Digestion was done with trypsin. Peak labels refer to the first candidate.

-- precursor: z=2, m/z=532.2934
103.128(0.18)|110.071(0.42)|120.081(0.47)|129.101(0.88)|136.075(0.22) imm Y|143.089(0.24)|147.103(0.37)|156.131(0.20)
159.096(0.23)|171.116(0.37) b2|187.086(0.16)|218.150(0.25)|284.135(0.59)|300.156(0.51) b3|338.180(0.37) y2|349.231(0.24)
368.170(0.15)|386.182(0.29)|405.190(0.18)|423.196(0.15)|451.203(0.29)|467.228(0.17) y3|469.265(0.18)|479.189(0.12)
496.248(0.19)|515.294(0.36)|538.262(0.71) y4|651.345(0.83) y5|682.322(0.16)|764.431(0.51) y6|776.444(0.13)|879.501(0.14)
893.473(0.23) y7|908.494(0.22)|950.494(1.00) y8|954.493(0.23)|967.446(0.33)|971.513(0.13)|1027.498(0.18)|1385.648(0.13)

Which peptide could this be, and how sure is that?
LGELLAEYR
Certainty: secure, 99%

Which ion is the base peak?
The signal at m/z 950.494 is annotated y8: the last 8 residues (GELLAEYR), charge 1+.